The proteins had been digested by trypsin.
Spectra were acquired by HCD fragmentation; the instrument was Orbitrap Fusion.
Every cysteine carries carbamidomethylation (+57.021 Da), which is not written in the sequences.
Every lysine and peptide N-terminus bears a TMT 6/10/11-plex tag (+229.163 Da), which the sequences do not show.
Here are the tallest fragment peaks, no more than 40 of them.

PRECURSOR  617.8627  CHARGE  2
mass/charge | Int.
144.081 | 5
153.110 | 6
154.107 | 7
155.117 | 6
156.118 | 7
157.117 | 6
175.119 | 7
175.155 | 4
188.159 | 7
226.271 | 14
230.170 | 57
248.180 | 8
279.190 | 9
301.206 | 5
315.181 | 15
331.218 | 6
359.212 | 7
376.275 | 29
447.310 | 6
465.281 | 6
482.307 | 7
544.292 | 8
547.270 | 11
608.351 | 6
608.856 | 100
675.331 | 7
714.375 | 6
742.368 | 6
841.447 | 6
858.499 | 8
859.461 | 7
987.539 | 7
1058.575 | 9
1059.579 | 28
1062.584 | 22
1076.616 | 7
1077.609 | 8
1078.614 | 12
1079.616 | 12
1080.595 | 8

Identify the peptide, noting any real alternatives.
1) AMDQLAK	high

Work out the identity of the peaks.
parent-H2O^2+ 608.86; tag ion 230.17; y1 376.28; b3 547.27; b4 675.33; b6 859.46; y2 447.31; b6-H2O 841.45; b1 301.21

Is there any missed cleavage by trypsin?
Missed cleavages: none.

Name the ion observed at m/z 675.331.
m/z 675.331 corresponds to b4, i.e. the first 4 residues (AMDQ), charge 1+.